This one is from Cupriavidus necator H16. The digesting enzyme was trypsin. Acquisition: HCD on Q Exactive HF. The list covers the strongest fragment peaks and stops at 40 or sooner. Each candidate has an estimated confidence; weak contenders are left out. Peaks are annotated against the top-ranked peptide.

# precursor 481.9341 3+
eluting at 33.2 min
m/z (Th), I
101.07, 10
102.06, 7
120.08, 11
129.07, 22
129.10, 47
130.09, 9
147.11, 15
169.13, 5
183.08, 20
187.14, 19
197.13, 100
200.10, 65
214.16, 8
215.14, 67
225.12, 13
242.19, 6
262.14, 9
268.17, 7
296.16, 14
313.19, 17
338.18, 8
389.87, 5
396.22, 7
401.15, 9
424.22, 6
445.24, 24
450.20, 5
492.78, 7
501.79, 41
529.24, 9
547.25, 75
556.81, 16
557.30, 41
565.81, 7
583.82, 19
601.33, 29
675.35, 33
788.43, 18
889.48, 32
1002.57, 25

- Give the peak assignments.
  y1 +K at 147.11, y2 +D at 262.14, y4 +GM at 450.20, y5 +P at 547.25, y6 +K at 675.35, y6(2+) at 338.18, y7 +I at 788.43, y8 +T at 889.48, y8(2+) at 445.24, y9 +L at 1002.57, y9(2+) at 501.79, y10(2+) +Q at 565.81, y11(2+) +A at 601.33, y1-18 at 129.10, y1-17 at 130.09, y5-18 at 529.24, y9-18(2+) at 492.78, y10-18(2+) at 556.81, y10-17(2+) at 557.30, b2-18 at 225.12, b3-18 at 296.16, b4-18 at 424.22, a1 at 102.06, a2 at 215.14, internal-AQ at 200.10, internal-IK at 242.19, internal-IAQ at 313.19, internal-PGMD at 401.15, imm Q at 101.07

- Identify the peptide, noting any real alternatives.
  {"EIAQLTIKPGMDK": "95%"}

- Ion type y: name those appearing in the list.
  y1, y2, y4, y5, y6, y7, y8, y9, y10 and y11.

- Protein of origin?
  Antibiotic biosynthesis monooxygenase (H16_B1121, Q0K262), residues 4 to 16.

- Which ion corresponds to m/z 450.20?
  m/z 450.20 is labelled y4, which refers to the last 4 residues (GMDK), charge 1+.